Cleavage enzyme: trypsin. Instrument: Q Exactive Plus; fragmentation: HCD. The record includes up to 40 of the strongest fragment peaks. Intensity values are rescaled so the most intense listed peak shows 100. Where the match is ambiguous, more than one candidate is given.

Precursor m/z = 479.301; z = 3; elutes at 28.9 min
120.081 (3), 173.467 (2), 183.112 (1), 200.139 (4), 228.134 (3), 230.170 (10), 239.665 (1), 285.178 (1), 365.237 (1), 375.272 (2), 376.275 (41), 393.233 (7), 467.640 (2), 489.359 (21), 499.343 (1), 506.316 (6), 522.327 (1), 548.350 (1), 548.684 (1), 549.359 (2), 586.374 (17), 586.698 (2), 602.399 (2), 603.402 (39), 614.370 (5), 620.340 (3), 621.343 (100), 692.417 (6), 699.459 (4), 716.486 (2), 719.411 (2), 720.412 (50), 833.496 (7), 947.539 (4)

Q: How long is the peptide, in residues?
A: Length: 8 residues.

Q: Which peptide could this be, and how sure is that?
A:
#1 [+229.1629]-YIDVINLK[+229.1629]	99%

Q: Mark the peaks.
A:
200.14	internal IN-CO
228.13	internal IN
230.17	intact tag
365.24	a1
376.28	y1
393.23	b1
489.36	y2
506.32	b2
586.37	y3-NH3
603.40	y3
621.34	b3
692.42	a4
699.46	y4-NH3
716.49	y4
720.41	b4
833.50	b5
947.54	b6

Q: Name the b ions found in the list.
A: b1, b2, b3, b4, b5 and b6.

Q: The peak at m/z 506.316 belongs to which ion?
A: The ion b2 accounts for m/z 506.316: the first 2 residues (YI), charge 1+.

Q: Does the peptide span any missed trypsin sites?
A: None.

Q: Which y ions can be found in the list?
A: y1, y2, y3 and y4.